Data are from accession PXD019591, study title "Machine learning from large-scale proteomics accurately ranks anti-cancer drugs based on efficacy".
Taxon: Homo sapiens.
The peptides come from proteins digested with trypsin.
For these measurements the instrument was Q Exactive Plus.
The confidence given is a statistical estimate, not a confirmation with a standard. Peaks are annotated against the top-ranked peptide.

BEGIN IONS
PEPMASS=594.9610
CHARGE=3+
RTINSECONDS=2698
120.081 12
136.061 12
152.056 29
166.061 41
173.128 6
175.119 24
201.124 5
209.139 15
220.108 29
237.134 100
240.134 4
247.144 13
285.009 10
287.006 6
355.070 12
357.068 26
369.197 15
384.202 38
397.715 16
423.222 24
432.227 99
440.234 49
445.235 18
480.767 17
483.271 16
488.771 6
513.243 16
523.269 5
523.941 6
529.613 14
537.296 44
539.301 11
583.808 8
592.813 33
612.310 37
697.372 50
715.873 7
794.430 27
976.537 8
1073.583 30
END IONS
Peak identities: 120.081 = imm(F); 175.119 = y1; 209.139 = a2; 237.134 = b2; 247.144 = internal-FV; 369.197 = y3; 384.202 = b3; 397.715 = y8++; 432.227 = y9-H3PO4++; 440.234 = y4; 483.271 = b4; 488.771 = y10-H3PO4++; 513.243 = internal-HFVE; 537.296 = y11-H3PO4++; 539.301 = y5; 612.310 = b5; 697.372 = y7; 794.430 = y8; 976.537 = y10-H3PO4; 1073.583 = y11-H3PO4
Peptide: VHFVEPLS[Phospho]PTGVAGHR - 99%
Formula: C77H120N23O24P
Theoretical neutral mass: 1781.8614 Da
Error: -0.1 ppm
Share of listed intensity explained: 67%
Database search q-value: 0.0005
Observed mass: 1781.861 Da
Termini: one end was not made by the enzyme
Stretches of unproven order: V1-H2, P6-S8, T10-G11, G14-H15